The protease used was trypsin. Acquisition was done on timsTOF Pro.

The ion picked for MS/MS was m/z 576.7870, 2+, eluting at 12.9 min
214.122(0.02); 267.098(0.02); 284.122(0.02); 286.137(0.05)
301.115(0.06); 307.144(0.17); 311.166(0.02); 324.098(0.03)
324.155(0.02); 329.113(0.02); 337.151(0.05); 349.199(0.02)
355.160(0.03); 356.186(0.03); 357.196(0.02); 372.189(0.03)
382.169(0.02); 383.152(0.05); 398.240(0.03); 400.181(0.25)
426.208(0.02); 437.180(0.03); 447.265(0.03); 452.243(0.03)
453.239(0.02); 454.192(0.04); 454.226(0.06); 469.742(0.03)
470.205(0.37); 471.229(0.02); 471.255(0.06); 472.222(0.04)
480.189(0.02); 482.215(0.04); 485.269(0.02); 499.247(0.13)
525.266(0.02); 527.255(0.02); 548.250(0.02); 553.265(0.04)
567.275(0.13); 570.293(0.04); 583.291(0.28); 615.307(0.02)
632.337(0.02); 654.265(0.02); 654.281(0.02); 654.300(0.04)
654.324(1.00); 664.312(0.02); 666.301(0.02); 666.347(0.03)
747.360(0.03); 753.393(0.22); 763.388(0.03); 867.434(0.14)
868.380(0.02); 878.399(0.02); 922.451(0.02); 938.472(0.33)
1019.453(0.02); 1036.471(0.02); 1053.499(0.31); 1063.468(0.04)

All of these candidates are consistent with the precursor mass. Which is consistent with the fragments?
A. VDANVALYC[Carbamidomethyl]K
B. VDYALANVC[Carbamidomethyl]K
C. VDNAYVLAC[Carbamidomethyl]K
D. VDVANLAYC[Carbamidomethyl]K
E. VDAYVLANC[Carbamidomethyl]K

A, namely VDANVALYC[Carbamidomethyl]K. The b and y ion matches total 14 for A, 6 for B, 7 for C, 8 for D and 7 for E.

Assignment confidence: 0.99
Peak annotations:
m/z 286.14: b3
m/z 301.12: int. DAN
m/z 307.14: y2
m/z 324.10: int. YC[Carbamidomethyl]
m/z 372.19: a4
m/z 382.17: b4-18
m/z 383.15: b4-17
m/z 398.24: int. NVAL
m/z 400.18: b4
m/z 437.18: int. LYC[Carbamidomethyl]
m/z 469.74: y8^2
m/z 470.21: y3
m/z 471.26: a5
m/z 499.25: b5
m/z 527.26: y9^2
m/z 553.27: b6-17
m/z 570.29: b6
m/z 583.29: y4
m/z 654.32: y5
m/z 666.35: b7-17
m/z 753.39: y6
m/z 867.43: y7
m/z 938.47: y8
m/z 1036.47: y9-17
m/z 1053.50: y9